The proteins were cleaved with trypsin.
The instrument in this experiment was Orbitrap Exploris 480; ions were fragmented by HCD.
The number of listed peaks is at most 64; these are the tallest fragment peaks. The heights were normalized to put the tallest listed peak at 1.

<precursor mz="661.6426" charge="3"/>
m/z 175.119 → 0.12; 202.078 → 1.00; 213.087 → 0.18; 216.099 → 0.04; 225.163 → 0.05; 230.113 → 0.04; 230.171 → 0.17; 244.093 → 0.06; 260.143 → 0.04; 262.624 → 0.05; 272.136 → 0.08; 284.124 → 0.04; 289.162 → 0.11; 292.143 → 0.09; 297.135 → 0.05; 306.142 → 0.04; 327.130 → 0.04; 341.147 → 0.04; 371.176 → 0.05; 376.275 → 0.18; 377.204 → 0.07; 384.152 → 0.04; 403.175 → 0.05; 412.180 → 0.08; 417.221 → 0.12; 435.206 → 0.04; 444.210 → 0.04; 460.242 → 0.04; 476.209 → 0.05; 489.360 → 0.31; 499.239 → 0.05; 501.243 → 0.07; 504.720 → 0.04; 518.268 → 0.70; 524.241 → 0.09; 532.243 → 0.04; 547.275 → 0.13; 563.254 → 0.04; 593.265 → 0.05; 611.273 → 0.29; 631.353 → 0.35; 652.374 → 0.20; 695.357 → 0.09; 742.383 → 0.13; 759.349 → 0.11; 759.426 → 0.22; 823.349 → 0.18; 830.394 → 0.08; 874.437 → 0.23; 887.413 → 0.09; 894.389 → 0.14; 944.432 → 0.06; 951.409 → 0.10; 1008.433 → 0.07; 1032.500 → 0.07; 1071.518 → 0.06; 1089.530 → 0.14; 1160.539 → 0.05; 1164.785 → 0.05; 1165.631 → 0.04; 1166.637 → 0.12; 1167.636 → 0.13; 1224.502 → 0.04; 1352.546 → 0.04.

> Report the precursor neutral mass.
Computed: 1981.906 Da. Method: (m/z − 1.00728) × 3.

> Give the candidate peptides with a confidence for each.
[+229.1629]-M[+15.9949]M[+15.9949]SPDAGGTDQITQNR
Reliability: near certain
Alternatives: none close

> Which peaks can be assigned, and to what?
175.119 [y1] | 213.087 [internal PD] | 216.099 [internal GGT] | 230.113 [internal TQ] | 230.171 [cleaved tag] | 244.093 [internal DQ] | 272.136 [y2-NH3] | 284.124 [internal PDA] | 289.162 [y2] | 341.147 [internal PDAG] | 377.204 [b1] | 417.221 [y3] | 460.242 [b2-CH4SO] | 501.243 [y4-NH3] | 518.268 [y4] | 524.241 [b2] | 547.275 [b3-CH4SO] | 593.265 [b3-H2O] | 611.273 [b3] | 631.353 [y5] | 742.383 [y6-NH3] | 823.349 [b5] | 830.394 [b6-CH4SO] | 874.437 [y7] | 887.413 [b7-CH4SO] | 894.389 [b6] | 944.432 [b8-CH4SO] | 951.409 [b7] | 1008.433 [b8] | 1032.500 [y9] | 1071.518 [y10-H2O] | 1089.530 [y10] | 1224.502 [b10]

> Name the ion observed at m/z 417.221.
The peak at m/z 417.221 is y3: the last 3 residues (QNR), charge 1+.

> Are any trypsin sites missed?
No site was missed.

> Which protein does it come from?
Vgr family protein (EU348_04380, A0A411DJ85, Chryseobacterium indologenes), residues 432 to 447 (not unique: other genes encoding it, 2).